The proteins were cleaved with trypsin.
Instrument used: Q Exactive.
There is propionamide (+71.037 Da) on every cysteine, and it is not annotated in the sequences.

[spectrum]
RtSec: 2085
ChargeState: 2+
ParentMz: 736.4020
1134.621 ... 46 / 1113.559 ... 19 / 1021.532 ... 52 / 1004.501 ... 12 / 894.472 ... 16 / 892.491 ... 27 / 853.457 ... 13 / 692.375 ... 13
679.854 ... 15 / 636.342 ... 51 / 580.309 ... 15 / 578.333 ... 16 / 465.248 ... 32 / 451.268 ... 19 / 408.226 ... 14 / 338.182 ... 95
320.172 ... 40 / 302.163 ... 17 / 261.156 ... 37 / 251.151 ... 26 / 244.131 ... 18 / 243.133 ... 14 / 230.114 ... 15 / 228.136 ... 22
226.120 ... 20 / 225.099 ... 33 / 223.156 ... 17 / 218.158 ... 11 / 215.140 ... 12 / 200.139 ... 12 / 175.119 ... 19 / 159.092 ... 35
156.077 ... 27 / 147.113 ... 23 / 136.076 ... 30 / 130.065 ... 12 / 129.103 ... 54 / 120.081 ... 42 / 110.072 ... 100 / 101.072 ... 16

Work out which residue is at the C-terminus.
K, that is, lysine.

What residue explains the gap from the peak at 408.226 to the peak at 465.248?
Difference 57.022, in line with glycine (G) (residue mass 57.021).

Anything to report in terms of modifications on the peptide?
No modifications to list.

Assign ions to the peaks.
110.072 immonium H
338.182 b3
129.103 y1-H2O
1021.532 y9
636.342 y11++
1134.621 y10
120.081 immonium F
320.172 b3-H2O
261.156 y2
225.099 internal-SH
465.248 y4
892.491 y8
251.151 internal-HL
147.113 y1
228.136 internal-LN
451.268 b4
244.131 y2-NH3
223.156 internal-HL-CO
578.333 y5
894.472 b8
679.854 y12++
580.309 b5
408.226 y3
243.133 internal-LE
692.375 y6
200.139 internal-LN-CO
215.140 internal-LE-CO
1004.501 y9-NH3

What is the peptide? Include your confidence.
1. LSHLESLNLGFNK | almost certain, 99%

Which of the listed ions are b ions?
b3, b4, b5 and b8.

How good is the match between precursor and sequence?
theoretical_mz=736.3988; error=+4.3 ppm.